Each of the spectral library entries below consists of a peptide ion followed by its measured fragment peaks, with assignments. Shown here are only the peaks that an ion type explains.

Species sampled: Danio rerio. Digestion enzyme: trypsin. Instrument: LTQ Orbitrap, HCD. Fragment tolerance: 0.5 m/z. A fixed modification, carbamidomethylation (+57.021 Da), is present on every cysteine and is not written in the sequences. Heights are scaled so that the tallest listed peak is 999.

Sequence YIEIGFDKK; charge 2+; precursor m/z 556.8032
129.11 Th, 278 y1-H2O
147.03 Th, 120 y1
249.06 Th, 999 a2
258.12 Th, 429 y2-NH3
275.01 Th, 340 y2
277.15 Th, 338 b2
378.16 Th, 90 a3
390.09 Th, 79 y3
594.36 Th, 387 y5
595.32 Th, 82 y5 13C
723.29 Th, 124 b6
819.33 Th, 71 y7-NH3
836.37 Th, 310 y7
837.30 Th, 66 y7 13C
How sure: 0.99

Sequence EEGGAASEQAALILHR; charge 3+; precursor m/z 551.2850
175.17 Th, 340 y1
231.06 Th, 411 a2
312.15 Th, 361 y2
425.31 Th, 999 y3
426.30 Th, 388 y3 13C
605.27 Th, 833 y11++ or b13-H2O++
640.65 Th, 386 y12++
651.48 Th, 545 y5
697.58 Th, 412 y14++
722.42 Th, 702 y6
723.45 Th, 418 y6 13C
793.45 Th, 678 y7
794.45 Th, 321 y7 13C
859.46 Th, 168 b9
921.49 Th, 278 y8
1050.63 Th, 137 y9
1137.65 Th, 133 y10
1138.68 Th, 91 y10 13C
How sure: 0.99

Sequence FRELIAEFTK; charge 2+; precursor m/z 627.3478
129.14 Th, 448 y1-H2O
147.09 Th, 355 y1
248.21 Th, 364 y2
395.23 Th, 582 y3
433.16 Th, 147 b3
546.34 Th, 276 b4
659.40 Th, 307 b5
730.37 Th, 214 b6
731.52 Th, 107 b6 13C
859.51 Th, 999 b7
860.42 Th, 437 b7 13C
978.68 Th, 67 a8
1006.56 Th, 303 b8
1079.66 Th, 126 a9
1106.51 Th, 50 y9
How sure: 0.99

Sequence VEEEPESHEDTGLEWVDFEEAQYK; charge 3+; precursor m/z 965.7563
159.08 Th, 882 imm(W)
229.18 Th, 369 b2
310.18 Th, 270 y2
358.12 Th, 238 b3
384.21 Th, 228 y6++
458.04 Th, 245 y7++
509.30 Th, 250 y4
638.38 Th, 364 y5
670.49 Th, 285 b12++
791.44 Th, 320 b14++
914.67 Th, 995 y7
915.35 Th, 379 y15++
1029.46 Th, 999 y8
1030.33 Th, 238 y8 13C
1128.41 Th, 980 y9
1204.90 Th, 203 y20++
1314.73 Th, 777 y10
1315.78 Th, 217 y10 13C
1443.59 Th, 458 y11
1581.73 Th, 493 b14
How sure: 0.99